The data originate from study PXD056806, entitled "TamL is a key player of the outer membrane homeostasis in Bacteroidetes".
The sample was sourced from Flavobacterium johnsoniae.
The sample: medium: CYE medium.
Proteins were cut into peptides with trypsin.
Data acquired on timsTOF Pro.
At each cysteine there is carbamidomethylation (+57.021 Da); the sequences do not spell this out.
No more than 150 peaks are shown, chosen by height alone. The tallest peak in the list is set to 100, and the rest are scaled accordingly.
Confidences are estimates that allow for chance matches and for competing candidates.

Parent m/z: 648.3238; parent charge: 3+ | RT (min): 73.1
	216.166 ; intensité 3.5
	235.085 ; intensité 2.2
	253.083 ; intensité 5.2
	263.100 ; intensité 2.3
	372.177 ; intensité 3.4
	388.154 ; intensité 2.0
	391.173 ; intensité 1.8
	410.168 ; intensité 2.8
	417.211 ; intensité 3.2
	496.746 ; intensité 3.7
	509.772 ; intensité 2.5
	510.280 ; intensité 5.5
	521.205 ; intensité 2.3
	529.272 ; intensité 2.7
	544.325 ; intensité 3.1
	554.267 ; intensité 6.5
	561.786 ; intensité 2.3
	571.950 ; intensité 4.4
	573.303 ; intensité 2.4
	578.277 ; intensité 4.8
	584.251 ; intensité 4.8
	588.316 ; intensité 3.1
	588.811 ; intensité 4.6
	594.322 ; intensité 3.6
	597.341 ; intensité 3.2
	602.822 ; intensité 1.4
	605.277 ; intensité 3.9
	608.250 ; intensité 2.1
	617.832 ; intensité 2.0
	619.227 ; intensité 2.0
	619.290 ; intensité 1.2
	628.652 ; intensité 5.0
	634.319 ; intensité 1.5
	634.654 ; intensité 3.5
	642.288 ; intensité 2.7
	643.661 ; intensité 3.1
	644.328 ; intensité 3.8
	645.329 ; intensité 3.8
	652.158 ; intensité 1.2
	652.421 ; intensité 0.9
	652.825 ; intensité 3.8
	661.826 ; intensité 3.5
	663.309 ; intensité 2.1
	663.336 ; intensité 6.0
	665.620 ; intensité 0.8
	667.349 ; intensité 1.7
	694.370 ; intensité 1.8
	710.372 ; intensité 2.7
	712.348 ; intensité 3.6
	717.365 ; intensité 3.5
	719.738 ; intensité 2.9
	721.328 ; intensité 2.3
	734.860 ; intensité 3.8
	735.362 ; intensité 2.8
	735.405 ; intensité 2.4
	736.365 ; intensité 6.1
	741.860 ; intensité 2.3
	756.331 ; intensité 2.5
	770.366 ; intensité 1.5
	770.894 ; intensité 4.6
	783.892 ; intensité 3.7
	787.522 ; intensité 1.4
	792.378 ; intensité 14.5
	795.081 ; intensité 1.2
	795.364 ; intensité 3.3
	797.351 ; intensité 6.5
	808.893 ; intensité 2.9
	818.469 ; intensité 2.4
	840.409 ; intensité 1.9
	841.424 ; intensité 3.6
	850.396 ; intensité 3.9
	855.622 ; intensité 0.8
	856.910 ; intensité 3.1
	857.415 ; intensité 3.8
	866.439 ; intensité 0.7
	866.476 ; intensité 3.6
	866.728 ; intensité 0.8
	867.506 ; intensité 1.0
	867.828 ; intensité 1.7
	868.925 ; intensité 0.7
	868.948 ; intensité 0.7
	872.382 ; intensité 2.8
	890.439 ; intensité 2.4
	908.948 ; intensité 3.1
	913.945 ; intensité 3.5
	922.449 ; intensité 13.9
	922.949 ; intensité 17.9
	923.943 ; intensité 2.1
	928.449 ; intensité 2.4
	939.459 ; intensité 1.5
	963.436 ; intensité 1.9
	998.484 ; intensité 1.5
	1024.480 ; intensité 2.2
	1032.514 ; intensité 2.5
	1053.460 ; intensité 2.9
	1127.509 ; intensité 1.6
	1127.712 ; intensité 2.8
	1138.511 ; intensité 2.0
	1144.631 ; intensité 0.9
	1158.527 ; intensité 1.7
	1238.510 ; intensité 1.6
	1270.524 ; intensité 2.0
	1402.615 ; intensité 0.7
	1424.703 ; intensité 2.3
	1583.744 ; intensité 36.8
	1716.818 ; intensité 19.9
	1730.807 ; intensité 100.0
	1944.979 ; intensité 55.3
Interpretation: VLFDFLREEMSDDKAK 90%
PTMs: none | Theoretical neutral mass: 1941.9506 Da | Error: -0.5 ppm | Explained intensity: 41% | Cleavages seen: 7 of 15 | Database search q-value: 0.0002 | Neutral mass: 1941.950 Da | Residues the ladder does not order: F5-L6, R7-M10, S11-D12, D13-K16
Peak assignments: 645.329 y6-H2O, 652.825 y11-NH3++, 663.336 y6, 734.860 y12++, 735.362 y12++ M+1, 735.405 b6, 741.860 b12++, 792.378 y13++, 856.910 y14-H2O++, 857.415 y14-H2O++ M+1, 913.945 y15-NH3++, 922.449 y15++, 922.949 y15++ M+1, 1583.744 y13, 1730.807 y14